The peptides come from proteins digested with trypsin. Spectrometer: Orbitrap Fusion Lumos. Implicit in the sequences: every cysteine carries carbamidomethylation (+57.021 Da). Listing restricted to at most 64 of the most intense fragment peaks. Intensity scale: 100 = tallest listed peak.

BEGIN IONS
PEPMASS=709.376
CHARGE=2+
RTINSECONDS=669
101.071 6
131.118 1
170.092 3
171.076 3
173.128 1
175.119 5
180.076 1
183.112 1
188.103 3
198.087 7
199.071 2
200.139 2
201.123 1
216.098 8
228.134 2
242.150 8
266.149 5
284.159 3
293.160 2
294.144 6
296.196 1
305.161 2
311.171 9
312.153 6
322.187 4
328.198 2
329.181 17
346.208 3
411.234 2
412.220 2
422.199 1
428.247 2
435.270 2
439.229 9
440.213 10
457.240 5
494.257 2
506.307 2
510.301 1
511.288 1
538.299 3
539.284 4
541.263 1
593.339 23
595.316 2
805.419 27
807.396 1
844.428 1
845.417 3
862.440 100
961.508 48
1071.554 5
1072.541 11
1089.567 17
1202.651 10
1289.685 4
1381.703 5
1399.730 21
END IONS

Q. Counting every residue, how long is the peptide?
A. It has 13 residues.

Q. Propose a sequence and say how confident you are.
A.
1. QSLQVGPDSAIFR [firm]

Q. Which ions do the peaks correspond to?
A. 101.071 is a(1), 173.128 is SL-CO internal, 175.119 is y(1), 183.112 is SL-H2O internal, 188.103 is a(2), 198.087 is b(2)-H2O, 199.071 is b(2)-NH3, 200.139 is QV-CO internal, 201.123 is SL internal, 216.098 is b(2), 228.134 is QV internal, 242.150 is LQ internal, 305.161 is y(2)-NH3, 311.171 is b(3)-H2O, 312.153 is b(3)-NH3, 322.187 is y(2), 329.181 is b(3), 428.247 is SLQV internal, 435.270 is y(3), 439.229 is b(4)-H2O, 440.213 is b(4)-NH3, 457.240 is b(4), 506.307 is y(4), 538.299 is b(5)-H2O, 539.284 is b(5)-NH3, 593.339 is y(5), 595.316 is b(6)-H2O, 805.419 is y(7), 807.396 is b(8)-H2O, 844.428 is y(8)-H2O, 845.417 is y(8)-NH3, 862.440 is y(8), 961.508 is y(9), 1071.554 is y(10)-H2O, 1072.541 is y(10)-NH3, 1089.567 is y(10), 1202.651 is y(11), 1289.685 is y(12)

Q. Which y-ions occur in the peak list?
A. y1, y2, y3, y4, y5, y7, y8, y9, y10, y11 and y12.

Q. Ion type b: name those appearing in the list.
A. b2, b3 and b4.